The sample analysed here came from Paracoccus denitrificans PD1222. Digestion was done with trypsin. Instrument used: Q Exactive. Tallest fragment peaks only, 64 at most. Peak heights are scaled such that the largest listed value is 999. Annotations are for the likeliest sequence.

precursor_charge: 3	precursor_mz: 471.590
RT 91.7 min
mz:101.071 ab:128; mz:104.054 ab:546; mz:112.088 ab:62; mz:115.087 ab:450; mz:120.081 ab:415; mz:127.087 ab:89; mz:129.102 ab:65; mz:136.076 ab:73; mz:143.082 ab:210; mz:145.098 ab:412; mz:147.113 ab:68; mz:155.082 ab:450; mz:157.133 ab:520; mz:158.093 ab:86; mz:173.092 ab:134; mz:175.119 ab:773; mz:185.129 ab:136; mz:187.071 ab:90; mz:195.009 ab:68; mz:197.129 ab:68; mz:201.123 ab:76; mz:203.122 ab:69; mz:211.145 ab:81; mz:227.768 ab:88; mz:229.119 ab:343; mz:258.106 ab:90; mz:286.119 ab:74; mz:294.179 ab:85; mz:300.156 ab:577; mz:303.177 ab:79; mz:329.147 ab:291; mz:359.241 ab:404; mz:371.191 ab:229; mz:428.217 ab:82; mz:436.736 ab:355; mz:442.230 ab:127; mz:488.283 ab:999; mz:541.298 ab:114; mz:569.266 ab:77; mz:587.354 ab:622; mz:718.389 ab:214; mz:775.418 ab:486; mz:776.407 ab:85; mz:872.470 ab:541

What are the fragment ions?
175.119,y1 +R
359.241,y3 +AL
488.283,y4 +E
587.354,y5 +V
294.179,y5++
718.389,y6 +M
775.418,y7 +G
872.470,y8 +P
436.736,y8++
143.082,b2 +AA
371.191,b4 +LD
442.230,b5 +A
541.298,b6 +V
158.093,y1-NH3
115.087,a2
127.087,int. PG-CO
155.082,int. PG
157.133,int. AL-CO
185.129,int. AL
187.071,int. DA
197.129,int. VP
201.123,int. LD-CO
229.119,int. LD
300.156,int. ALD
104.054,imm. M
112.088,imm. R-NH3

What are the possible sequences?
  AALDAVPGMVEALR | 0.99

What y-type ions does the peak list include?
y1, y3, y4, y5, y6, y7 and y8.

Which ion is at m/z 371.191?
What appears at m/z 371.191 is b4, namely the first 4 residues (AALD), charge 1+.

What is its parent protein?
Imidazole glycerol phosphate synthase subunit HisH (hisH, A1B385), residues 59 to 72.

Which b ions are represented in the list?
b2, b4, b5 and b6.